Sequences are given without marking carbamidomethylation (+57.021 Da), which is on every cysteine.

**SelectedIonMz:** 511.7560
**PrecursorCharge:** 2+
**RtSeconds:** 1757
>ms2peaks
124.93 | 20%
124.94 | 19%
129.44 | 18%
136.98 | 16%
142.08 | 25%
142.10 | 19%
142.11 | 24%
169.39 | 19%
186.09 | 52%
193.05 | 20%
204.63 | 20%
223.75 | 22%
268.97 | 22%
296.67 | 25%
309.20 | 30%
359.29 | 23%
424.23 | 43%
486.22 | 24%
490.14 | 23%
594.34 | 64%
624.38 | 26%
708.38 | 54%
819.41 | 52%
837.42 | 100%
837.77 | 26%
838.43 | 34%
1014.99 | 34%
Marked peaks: [(309.20, "y3 +GTK[Label:2H(4)]"), (424.23, "y4 +D"), (594.34, "y6 +GL"), (708.38, "y7 +N"), (837.42, "y8 +E"), (186.09, "b2 +GQ"), (819.41, "y8-H2O")]
Interpretation: GQENGLDGTK[Label:2H(4)]
Conf.: firm
Monoisotopic mass: 1021.4978 Da
Error: -0.4 ppm
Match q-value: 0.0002
From protein: Ubiquitin-associated protein 2-like (UBAP2L, Q14157)
Position in protein: 152-161

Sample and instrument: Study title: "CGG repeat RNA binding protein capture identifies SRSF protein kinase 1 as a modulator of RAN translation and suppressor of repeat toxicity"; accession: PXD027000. Organism: Homo sapiens. Sample conditions: strain: HEK293T; material: cells; extract: FLAG pull-down of PP7-tagged RNA. The enzyme used for digestion was trypsin. Spectra were recorded on Orbitrap Fusion using HCD fragmentation.